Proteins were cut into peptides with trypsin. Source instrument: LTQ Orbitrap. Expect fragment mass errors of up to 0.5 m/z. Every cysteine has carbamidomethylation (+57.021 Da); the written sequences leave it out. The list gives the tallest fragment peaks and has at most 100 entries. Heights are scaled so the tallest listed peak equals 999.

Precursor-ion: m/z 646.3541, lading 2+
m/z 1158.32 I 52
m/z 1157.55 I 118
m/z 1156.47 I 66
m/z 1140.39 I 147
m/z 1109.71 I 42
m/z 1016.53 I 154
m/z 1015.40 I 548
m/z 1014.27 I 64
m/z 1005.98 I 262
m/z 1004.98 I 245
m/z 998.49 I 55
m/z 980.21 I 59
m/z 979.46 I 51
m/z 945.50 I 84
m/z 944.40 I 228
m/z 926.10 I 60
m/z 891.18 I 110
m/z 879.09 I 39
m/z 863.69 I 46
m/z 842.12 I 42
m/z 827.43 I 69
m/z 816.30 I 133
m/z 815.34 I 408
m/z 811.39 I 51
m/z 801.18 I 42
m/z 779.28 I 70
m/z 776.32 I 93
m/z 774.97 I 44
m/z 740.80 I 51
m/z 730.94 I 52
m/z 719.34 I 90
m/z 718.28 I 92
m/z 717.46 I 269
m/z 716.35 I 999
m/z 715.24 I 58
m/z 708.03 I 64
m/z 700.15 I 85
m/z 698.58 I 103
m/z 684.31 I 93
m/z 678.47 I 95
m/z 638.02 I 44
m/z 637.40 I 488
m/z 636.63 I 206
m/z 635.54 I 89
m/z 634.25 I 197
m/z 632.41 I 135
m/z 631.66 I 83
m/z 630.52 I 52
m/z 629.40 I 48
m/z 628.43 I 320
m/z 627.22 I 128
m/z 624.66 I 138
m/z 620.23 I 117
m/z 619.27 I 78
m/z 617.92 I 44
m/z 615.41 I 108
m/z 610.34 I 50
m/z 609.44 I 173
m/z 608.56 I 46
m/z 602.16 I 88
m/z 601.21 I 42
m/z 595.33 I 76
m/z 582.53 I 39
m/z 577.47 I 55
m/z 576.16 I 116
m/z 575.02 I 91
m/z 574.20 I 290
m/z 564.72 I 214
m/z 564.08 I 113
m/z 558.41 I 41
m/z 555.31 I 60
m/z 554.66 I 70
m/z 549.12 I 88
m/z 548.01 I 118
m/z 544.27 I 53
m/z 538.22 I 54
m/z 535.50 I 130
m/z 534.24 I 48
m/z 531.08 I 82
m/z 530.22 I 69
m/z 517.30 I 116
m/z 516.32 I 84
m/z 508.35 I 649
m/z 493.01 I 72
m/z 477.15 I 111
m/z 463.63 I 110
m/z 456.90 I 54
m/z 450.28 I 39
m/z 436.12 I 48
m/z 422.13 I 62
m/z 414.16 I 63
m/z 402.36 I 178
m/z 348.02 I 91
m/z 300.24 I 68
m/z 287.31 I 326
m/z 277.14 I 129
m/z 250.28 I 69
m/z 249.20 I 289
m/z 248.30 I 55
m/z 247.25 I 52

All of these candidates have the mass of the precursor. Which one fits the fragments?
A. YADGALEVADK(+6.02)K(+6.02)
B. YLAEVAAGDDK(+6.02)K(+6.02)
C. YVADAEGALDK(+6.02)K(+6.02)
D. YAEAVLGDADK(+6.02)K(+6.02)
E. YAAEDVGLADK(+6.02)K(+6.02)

B, namely YLAEVAAGDDK(+6.02)K(+6.02).

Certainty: firm
Interpreted peaks: 249.20 a2, 277.14 b2, 287.31 y2, 348.02 b3, 402.36 y3, 477.15 b4, 508.35 y10(2+), 517.30 y4, 564.72 y11(2+), 574.20 y5, 575.02 y5 isotope, 576.16 b5, 619.27 a6, 627.22 y6-H2O, 637.40 precursor-H2O(2+), 700.15 b7-H2O, 716.35 y7, 717.46 y7 isotope, 815.34 y8, 816.30 y8 isotope, 944.40 y9, 945.50 y9 isotope, 998.49 y10-NH3, 1015.40 y10, 1016.53 y10 isotope